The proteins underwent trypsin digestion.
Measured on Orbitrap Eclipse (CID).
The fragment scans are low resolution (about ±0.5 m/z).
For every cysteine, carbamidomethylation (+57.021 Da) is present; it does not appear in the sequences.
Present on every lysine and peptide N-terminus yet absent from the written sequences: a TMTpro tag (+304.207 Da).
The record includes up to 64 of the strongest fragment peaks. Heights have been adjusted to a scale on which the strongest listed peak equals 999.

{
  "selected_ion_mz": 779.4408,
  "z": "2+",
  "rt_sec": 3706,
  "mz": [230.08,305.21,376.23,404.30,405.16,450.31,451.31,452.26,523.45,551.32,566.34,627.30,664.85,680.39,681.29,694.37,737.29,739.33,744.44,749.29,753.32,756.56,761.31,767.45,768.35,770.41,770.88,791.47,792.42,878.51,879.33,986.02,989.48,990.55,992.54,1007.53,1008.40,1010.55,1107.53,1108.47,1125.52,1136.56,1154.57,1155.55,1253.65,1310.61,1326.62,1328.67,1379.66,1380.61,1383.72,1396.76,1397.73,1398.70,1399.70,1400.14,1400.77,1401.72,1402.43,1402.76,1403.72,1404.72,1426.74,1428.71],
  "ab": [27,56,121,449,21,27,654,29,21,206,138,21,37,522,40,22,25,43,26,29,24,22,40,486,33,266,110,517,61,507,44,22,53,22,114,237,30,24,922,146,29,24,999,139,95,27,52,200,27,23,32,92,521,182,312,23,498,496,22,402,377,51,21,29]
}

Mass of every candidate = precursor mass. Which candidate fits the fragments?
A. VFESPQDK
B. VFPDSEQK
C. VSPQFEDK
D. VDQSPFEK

Answer: A (VFESPQDK). A count of matched b and y ions gives 13 for A, 6 for B, 6 for C and 4 for D.

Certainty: firm
Explained peaks:
451.31 y1
566.34 y2
694.37 y3
791.47 y4
878.51 y5
1007.53 y6
1154.57 y7
404.30 b1
551.32 b2
680.39 b3
767.45 b4
992.54 b6
1107.53 b7
989.48 y6-18
1136.56 y7-18
376.23 a1
523.45 a2
739.33 a4
770.41 prec-18^2
405.16 b1 iso1
452.26 y1 iso1
681.29 b3 iso1
768.35 b4 iso1
792.42 y4 iso1
879.33 y5 iso1
1008.40 y6 iso1
1108.47 b7 iso1
1155.55 y7 iso1